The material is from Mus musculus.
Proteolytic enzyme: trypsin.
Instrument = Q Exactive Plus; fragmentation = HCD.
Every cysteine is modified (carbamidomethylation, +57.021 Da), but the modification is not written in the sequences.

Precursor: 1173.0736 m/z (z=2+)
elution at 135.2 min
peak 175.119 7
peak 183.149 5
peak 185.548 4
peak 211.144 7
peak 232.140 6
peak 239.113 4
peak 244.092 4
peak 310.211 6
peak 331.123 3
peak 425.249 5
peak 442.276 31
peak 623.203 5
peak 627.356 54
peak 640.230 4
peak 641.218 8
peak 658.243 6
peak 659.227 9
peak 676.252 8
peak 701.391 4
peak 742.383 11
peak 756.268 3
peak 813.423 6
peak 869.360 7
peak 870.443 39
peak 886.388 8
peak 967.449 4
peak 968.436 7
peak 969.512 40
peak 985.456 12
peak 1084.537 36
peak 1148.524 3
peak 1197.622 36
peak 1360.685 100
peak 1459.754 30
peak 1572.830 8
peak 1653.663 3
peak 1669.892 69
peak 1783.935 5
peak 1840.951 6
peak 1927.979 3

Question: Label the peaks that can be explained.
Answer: y1 = 175.119, int(PL-CO) = 183.149, int(PL) = 211.144, y2 = 232.140, b3 = 244.092, int(PLV) = 310.211, b4 = 331.123, y4-NH3 = 425.249, y4 = 442.276, y6 = 627.356, b8-H2O = 658.243, b8-NH3 = 659.227, b8 = 676.252, y7 = 742.383, y8 = 813.423, b10-NH3 = 869.360, y9 = 870.443, b10 = 886.388, b11-H2O = 967.449, b11-NH3 = 968.436, y10 = 969.512, b11 = 985.456, y11 = 1084.537, b12 = 1148.524, y12 = 1197.622, y13 = 1360.685, y14 = 1459.754, y15 = 1572.830, y16 = 1669.892, y17 = 1783.935, y18 = 1840.951, y19 = 1927.979

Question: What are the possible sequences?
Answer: GAN(deam)SSSGNPLVYLDVGADGQPLGR
Chance of being right: 0.95

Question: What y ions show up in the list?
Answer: y1, y2, y4, y6, y7, y8, y9, y10, y11, y12, y13, y14, y15, y16, y17, y18 and y19.

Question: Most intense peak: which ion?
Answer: m/z 1360.685 corresponds to y13, i.e. the last 13 residues (YLDVGADGQPLGR), charge 1+.